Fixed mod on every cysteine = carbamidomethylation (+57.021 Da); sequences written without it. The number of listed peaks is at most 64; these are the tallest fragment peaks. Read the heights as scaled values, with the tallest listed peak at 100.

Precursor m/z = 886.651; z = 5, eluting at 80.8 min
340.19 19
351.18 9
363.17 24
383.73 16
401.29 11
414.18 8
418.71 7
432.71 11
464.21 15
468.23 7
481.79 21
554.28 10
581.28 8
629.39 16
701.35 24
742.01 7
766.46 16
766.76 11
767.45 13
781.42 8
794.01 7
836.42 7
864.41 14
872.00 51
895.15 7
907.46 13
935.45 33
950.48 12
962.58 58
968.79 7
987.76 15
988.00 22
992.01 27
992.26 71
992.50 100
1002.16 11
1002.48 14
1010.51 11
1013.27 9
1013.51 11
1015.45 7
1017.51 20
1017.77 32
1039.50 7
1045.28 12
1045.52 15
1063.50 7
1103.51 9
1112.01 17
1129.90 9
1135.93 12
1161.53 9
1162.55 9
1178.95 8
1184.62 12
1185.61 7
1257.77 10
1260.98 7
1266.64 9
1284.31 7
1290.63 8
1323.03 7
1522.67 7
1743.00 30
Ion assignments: 363.17 b3, 383.73 y6²⁺, 401.29 y3, 414.18 int PANM, 464.21 b4, 481.79 y8²⁺, 629.39 y5, 766.46 y6, 766.76 y19³⁺, 872.00 y15²⁺, 895.15 y22³⁺, 962.58 y8, 1010.51 y25³⁺, 1184.62 y29³⁺, 1257.77 y11, 1743.00 y15
ID: YAQTPANMFYIVACDNRDQRRDPPQYPVVPVHLDRII via the M+1 peak [80%]

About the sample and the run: Species sampled: Homo sapiens. Sample conditions: clinical group: rheumatoid arthritis; material: CD14+ monocytes; method: LC-MS/MS Q Exactive. For these spectra the fragmentation method was HCD.